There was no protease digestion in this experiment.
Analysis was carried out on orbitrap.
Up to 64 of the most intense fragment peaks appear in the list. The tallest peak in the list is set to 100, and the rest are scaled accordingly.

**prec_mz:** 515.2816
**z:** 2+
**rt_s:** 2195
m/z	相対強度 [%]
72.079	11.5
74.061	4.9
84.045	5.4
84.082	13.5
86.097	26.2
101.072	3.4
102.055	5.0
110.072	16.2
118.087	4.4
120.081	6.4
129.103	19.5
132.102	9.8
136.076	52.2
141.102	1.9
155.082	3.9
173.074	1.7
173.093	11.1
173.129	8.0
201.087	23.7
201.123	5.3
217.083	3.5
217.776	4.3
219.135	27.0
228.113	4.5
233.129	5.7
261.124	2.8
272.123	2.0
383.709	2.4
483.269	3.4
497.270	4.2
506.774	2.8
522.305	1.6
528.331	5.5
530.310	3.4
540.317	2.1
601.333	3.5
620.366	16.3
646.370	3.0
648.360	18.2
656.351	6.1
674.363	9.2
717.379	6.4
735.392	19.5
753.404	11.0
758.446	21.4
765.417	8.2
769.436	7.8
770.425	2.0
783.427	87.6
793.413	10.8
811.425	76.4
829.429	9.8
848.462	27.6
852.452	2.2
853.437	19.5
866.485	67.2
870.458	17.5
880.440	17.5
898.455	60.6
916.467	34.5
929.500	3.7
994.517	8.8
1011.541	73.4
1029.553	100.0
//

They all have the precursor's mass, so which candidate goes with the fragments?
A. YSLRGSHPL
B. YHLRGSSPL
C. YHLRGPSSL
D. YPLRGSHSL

Best fit: D

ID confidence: 0.90
Peak assignments:
- p, 1029.553
- a7, 783.427
- b7, 811.425
- y8, 866.485
- b8, 898.455
- immonium Y, 136.076
- y2, 219.135
- immonium L/I, 86.097
- internal PLRGSH, 648.360
- a8, 870.458
- b8-H2O, 880.440
- immonium H, 110.072
- b7-H2O, 793.413
- y1, 132.102
- b6, 674.363
- y7, 769.436
- y6, 656.351
- a2, 233.129
- y2-H2O, 201.123
- b4, 530.310
- a6, 646.370
- b2, 261.124